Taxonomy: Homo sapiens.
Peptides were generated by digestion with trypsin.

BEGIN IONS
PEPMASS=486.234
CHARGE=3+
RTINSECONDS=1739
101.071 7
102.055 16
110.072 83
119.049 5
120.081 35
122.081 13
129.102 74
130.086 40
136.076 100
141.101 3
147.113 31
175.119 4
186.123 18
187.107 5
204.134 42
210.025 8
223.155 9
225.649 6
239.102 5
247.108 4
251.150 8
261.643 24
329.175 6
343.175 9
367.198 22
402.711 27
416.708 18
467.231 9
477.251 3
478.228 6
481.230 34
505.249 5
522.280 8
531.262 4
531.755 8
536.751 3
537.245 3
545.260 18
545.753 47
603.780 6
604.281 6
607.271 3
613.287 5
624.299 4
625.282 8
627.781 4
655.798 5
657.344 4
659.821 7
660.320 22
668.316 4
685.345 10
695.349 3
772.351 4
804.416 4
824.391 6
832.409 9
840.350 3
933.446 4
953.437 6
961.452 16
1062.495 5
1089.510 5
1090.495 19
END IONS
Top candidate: HLRDYFEEYGK
Posterior probability: 99%
Chemical formula: C67H93N17O20
Theoretical neutral mass: 1455.6783 Da
Explained intensity: 81%
Backbone bonds with an ion: 9 of 10
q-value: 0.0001
From protein: Heterogeneous nuclear ribonucleoproteins A2/B1 (HNRNPA2B1, P22626)
Taxon: Homo sapiens
Measured neutral mass: 1455.680 Da
Specificity: one end was not made by the enzyme
Order not shown by the fragments: R3-D4
Ions assigned: 102.055 -> immonium E, 110.072 -> immonium H, 120.081 -> immonium F, 129.102 -> y1-H2O, 130.086 -> y1-NH3, 136.076 -> immonium Y, 147.113 -> y1, 186.123 -> y2-H2O, 187.107 -> y2-NH3, 204.134 -> y2, 223.155 -> a2, 251.150 -> b2, 261.643 -> b4++, 343.175 -> b5++, 367.198 -> y3, 416.708 -> b6++, 478.228 -> y4-H2O, 481.230 -> b7++, 505.249 -> b4-NH3, 522.280 -> b4, 536.751 -> b8-H2O++, 545.753 -> b8++, 603.780 -> y9++, 604.281 -> y9++ isotope, 607.271 -> y5-H2O, 625.282 -> y5, 655.798 -> b10++, 657.344 -> a5, 660.320 -> y10++, 668.316 -> b5-NH3, 685.345 -> b5, 772.351 -> y6, 804.416 -> a6, 832.409 -> b6, 961.452 -> b7, 1062.495 -> a8, 1090.495 -> b8